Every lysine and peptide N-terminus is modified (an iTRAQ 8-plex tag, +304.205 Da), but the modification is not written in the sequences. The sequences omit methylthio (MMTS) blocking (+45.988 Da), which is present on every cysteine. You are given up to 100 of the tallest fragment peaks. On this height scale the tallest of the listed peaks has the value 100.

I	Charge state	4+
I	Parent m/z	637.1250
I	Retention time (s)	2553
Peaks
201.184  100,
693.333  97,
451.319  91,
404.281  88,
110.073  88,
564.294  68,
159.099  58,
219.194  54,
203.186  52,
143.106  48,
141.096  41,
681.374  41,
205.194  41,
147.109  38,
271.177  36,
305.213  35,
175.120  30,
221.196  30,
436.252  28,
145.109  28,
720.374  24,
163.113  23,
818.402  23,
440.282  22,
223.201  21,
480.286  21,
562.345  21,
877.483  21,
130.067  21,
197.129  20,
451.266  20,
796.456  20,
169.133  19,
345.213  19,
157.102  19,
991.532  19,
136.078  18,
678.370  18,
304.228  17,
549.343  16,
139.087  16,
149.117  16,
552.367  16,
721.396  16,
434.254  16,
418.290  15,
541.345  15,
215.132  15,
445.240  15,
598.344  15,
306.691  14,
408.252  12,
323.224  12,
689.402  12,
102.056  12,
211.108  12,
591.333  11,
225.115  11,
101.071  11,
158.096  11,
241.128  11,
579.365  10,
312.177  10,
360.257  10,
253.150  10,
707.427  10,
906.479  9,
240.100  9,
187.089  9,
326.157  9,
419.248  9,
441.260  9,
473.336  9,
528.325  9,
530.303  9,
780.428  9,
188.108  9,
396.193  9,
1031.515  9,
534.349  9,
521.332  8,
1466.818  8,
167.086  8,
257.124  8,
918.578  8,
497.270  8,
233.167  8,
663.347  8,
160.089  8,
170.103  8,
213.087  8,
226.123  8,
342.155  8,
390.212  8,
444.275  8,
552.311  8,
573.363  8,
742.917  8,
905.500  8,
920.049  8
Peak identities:
| m/z | ion |
|---|---|
| 451.319 | y1 |
| 707.427 | y3 |
| 436.252 | b1 |
| 549.343 | b2 |
| 678.370 | b3 |
| 742.917 | b7²⁺ |
| 920.049 | b10²⁺ |
| 562.345 | y2-NH3 |
| 1466.818 | b7-H2O |
| 408.252 | a1 |
| 521.332 | a2 |
| 101.071 | Q immonium |
| 102.056 | E immonium |
| 305.213 | tag ion |
Best hit: MLETKWSLLQQQK (0.90)
Molecular formula: C94[13C]21H193N28[15N]3O30S
Calculated monoisotopic mass: 2544.4866 Da
Share of listed intensity explained: 14%
Protein match: Keratin, type II cytoskeletal 8 (KRT8, P05787)
Position in protein: 118-130
Neutral mass: 2544.471 Da
Order taken from the database: T4-S7, L8-Q10

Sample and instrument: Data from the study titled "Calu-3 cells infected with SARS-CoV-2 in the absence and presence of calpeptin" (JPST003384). Origin (species): Homo sapiens. Recorded for this sample: strain: Calu-3; material: cells. Digest: trypsin. Recorded on TripleTOF 5600.